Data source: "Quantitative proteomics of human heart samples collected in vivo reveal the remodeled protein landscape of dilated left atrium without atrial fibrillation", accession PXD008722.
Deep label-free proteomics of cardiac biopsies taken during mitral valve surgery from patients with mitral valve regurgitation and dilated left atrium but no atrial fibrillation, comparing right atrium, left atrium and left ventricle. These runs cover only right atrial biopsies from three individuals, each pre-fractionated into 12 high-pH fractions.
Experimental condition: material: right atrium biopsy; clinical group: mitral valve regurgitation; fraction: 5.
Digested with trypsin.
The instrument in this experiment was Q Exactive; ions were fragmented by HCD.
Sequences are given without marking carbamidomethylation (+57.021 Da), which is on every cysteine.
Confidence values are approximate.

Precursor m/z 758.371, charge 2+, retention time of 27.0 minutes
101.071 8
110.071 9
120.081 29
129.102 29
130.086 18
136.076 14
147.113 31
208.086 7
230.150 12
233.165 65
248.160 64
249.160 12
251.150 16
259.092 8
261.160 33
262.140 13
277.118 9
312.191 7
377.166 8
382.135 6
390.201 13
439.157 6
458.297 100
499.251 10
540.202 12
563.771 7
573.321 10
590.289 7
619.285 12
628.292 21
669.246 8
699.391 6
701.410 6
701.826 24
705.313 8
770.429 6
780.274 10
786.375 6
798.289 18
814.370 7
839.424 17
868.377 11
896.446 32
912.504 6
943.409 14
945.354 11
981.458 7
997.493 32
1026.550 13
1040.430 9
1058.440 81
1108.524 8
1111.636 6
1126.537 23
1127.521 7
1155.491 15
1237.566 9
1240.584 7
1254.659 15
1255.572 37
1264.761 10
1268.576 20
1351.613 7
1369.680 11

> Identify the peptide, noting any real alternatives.
LFEETGHEDPITK
Reliability: 0.99

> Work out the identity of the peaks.
y4	458.30
b9	1058.44
a2	233.17
y2	248.16
y11	1255.57
b2	261.16
y9	997.49
y8	896.45
y1	147.11
imm. F	120.08
y1-H2O	129.10
y12²⁺	701.83
y10	1126.54
y11²⁺	628.29
b11	1268.58
y1-NH3	130.09
y7	839.42
b10	1155.49
b8	943.41
b3	390.20
y11-H2O²⁺	619.29
y2-H2O	230.15
y5	573.32
y9²⁺	499.25
imm. H	110.07
y11-H2O	1237.57
b9-H2O	1040.43
int FE	277.12
y10-H2O	1108.52
int EE	259.09
a11	1240.58
y10²⁺	563.77
b7	814.37
int PIT	312.19
b12-H2O	1351.61
int HED	382.14
int GHED	439.16
a7	786.38